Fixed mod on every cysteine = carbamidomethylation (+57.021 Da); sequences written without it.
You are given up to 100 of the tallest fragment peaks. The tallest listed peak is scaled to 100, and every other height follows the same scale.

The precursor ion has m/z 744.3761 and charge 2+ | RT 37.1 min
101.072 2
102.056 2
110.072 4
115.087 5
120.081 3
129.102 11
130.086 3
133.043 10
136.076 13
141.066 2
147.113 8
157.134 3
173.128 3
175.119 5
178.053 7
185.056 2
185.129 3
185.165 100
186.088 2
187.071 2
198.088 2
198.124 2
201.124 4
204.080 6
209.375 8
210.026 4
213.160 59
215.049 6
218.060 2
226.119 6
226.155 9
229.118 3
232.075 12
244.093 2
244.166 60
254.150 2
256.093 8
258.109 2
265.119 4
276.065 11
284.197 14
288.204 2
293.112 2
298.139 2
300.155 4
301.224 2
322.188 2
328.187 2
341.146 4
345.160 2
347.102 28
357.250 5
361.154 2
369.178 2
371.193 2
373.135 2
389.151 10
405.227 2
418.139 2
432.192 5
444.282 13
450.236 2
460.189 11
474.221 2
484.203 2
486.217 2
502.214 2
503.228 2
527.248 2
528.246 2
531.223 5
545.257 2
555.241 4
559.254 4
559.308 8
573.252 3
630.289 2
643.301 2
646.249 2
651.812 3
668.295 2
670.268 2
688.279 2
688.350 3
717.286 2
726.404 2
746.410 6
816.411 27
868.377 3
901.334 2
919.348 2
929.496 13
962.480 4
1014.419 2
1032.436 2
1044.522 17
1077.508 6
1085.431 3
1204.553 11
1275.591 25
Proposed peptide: VIACDLAGEDSLPK (prob. 0.99)
Mods: only the fixed ones
Mass error: +2.6 ppm
Matched intensity: 72%
Bond coverage: 11 of 13
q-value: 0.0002
Observed mass: 1486.738 Da
Residues the ladder does not order: V1-I2, A7-G8
Peak assignments: 102.056 (E immonium); 129.102 (y1-H2O); 130.086 (y1-NH3); 133.043 (C(cam) immonium); 147.113 (y1); 157.134 (internal IA-CO); 173.128 (internal SL-CO); 185.129 (internal IA); 185.165 (a2); 187.071 (internal GE); 201.124 (internal SL); 204.080 (internal AC-CO); 213.160 (b2); 226.155 (y2-H2O); 229.118 (internal DL); 232.075 (internal AC); 244.166 (y2); 258.109 (internal AGE); 276.065 (internal CD); 284.197 (b3); 300.155 (internal DLA); 345.160 (internal IAC); 347.102 (internal ACD); 357.250 (y3); 371.193 (internal LAGE); 373.135 (internal AGED); 389.151 (internal CDL); 444.282 (y4); 460.189 (internal IACD); 559.254 (b5); 559.308 (y5); 688.350 (y6); 816.411 (y8); 929.496 (y9); 1044.522 (y10); 1204.553 (y11); 1275.591 (y12)

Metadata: Origin (species): Macrostomum lignano. The enzyme used for digestion was trypsin. Instrument and fragmentation method: Q Exactive, HCD.